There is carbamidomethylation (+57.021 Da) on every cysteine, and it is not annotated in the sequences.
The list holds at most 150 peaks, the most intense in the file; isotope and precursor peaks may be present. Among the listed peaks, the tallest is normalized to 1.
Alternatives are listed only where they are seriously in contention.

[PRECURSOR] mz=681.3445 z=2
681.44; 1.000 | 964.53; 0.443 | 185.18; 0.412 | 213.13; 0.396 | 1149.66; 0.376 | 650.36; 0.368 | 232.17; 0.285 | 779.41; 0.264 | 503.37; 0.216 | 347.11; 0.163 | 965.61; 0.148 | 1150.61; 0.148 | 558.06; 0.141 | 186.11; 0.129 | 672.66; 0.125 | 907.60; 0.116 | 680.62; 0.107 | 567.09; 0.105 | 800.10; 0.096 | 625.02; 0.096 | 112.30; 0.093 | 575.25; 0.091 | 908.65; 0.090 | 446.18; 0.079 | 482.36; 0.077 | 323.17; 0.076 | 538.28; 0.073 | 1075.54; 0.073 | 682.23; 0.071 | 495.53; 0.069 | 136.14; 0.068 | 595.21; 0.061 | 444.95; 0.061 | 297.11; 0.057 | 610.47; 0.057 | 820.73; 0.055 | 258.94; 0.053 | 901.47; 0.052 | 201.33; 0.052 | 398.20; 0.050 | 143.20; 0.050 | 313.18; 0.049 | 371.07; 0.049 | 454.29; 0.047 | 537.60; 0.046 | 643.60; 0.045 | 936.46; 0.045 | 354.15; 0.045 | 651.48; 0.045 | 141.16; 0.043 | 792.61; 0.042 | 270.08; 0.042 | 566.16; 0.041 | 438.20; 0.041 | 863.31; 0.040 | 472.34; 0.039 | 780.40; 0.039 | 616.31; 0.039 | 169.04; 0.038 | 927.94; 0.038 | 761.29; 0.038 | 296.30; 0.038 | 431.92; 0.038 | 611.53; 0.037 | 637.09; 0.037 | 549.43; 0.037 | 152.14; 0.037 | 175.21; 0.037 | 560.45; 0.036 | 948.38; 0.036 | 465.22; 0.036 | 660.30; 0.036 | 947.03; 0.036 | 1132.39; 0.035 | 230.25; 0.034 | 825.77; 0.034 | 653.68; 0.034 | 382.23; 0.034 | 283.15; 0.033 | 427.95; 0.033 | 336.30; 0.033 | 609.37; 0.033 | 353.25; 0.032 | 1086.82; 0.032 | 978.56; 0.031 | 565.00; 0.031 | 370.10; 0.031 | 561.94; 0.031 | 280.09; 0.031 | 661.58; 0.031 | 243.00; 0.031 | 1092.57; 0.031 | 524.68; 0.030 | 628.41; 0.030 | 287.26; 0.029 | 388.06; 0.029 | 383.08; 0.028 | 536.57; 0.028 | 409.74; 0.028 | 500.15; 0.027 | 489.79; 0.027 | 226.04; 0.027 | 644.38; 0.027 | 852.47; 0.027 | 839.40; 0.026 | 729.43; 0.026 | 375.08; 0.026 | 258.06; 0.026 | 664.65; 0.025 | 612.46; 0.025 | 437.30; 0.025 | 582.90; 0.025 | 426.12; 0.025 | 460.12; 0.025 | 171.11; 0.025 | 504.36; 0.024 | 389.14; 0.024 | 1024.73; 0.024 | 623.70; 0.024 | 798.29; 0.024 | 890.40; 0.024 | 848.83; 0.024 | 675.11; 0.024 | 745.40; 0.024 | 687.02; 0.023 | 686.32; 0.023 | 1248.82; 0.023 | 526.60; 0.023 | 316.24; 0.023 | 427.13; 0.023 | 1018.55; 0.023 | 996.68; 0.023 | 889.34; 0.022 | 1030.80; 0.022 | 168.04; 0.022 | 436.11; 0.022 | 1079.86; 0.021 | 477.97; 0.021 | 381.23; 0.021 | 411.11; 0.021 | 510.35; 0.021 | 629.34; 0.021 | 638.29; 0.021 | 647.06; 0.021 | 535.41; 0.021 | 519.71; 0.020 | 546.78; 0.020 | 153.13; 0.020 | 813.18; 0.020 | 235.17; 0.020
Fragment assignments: 964.53 is y9, 185.18 is a2, 213.13 is b2, 1149.66 is y11, 650.36 is y6, 232.17 is y2, 779.41 is y7, 503.37 is y5, 347.11 is y3, 965.61 is y9 M+1, 1150.61 is y11 M+1, 672.66 is parent-H2O++, 907.60 is y8, 625.02 is y12++, 446.18 is y4, 1075.54 is y10-NH3, 398.20 is b4, 454.29 is y8++, 651.48 is y6 M+1, 270.08 is b3, 438.20 is b5-NH3, 780.40 is y7 M+1, 175.21 is y1, 1092.57 is y10, 437.30 is b5-H2O, 504.36 is y5 M+1, 890.40 is y8-NH3, 381.23 is b4-NH3
Proposed peptide: LVGQGQEFGVDGR
Probability correct: 99%
Other possibilities: nothing close
Modified residues: none
Formula: C58H92N18O20
Precursor error: +0.7 ppm
Backbone bonds with an ion: 12 of 12
Residues whose order the peaks leave open: none

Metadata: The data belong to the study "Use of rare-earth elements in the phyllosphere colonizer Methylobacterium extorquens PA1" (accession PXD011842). Sample organism: Methylorubrum extorquens PA1. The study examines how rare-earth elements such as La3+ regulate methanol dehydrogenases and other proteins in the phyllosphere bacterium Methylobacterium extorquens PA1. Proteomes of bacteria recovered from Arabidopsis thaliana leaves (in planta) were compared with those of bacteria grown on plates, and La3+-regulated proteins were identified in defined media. Conditions of this sample: strain: PA1; material: bacterial cells. Protease for the digest: trypsin. The spectra come from Orbitrap Fusion, and fragmentation was by HCD. Fragment tolerance: 0.5 m/z.